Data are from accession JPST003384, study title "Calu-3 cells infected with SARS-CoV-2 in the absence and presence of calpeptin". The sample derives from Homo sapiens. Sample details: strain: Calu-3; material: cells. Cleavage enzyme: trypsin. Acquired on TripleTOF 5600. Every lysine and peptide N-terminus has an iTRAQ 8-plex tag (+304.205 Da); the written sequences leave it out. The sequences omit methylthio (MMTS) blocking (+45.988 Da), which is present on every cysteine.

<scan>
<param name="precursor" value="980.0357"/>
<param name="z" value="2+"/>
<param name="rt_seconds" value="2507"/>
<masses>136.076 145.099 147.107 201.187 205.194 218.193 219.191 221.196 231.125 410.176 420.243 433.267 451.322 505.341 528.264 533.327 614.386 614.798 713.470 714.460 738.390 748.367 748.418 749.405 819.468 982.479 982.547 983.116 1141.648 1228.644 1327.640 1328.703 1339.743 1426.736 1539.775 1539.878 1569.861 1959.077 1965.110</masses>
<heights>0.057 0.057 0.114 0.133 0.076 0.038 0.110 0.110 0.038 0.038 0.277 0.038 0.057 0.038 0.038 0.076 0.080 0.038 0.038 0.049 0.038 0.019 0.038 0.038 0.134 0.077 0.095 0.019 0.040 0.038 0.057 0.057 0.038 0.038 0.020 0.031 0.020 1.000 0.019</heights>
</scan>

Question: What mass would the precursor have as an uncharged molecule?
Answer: With 1.00728 as the proton mass, (m/z − 1.00728) × 2 = 1958.057 Da.

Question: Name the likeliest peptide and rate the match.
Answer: DISQAYYTVYK, confident, 99%

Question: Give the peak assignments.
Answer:
451.322 → y(1)
614.386 → y(2)
420.243 → b(1)
533.327 → b(2)
748.418 → b(4)
1959.077 → precursor
136.076 → imm(Y)

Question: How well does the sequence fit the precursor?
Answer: The expected m/z is 980.0378, making the error -2.1 ppm.

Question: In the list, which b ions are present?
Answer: b1, b2 and b4.